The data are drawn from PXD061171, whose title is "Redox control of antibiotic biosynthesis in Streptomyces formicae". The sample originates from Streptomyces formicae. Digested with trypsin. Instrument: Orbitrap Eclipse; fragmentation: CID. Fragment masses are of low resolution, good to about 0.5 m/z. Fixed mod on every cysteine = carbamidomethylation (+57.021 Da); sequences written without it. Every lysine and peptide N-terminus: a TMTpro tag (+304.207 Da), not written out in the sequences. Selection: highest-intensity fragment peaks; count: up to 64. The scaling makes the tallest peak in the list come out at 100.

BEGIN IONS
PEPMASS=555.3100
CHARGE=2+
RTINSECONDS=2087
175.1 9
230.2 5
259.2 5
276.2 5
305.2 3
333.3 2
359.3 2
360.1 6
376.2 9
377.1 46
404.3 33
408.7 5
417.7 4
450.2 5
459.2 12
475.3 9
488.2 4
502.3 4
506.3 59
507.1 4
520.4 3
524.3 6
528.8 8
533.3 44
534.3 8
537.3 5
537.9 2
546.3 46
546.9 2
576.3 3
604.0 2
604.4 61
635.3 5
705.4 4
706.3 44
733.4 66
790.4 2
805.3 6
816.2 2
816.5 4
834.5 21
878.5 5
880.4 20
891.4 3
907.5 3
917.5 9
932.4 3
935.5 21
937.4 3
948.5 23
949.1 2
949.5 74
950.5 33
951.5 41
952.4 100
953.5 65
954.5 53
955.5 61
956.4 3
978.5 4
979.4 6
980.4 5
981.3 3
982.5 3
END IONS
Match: VAEETTR (99%)
Backbone bonds with an ion: 6 of 6
Protein: Elongation factor Ts (tsf, A0A291QGI1)
Taxon: Streptomyces formicae
Precursor neutral mass: 1108.605 Da
Residues whose order the peaks leave open: none
Matched peaks:
b(4) 733.4
b(3) 604.4
y(4) 506.3
p-H2O++ 546.3
y(3) 377.1
y(6) 706.3
b(1) 404.3
b(5) 834.5
b(6) 935.5
b(6)-H2O 917.5
b(2) 475.3
a(1) 376.2
y(1) 175.1
y(3)-NH3 360.1
y(5) 635.3
y(2)-NH3 259.2
y(2) 276.2
b(5)-H2O 816.5
y(4) iso1 507.1
a(4) 705.4
y(4)-H2O 488.2
a(3) 576.3
a(6) 907.5
y(3)-H2O 359.3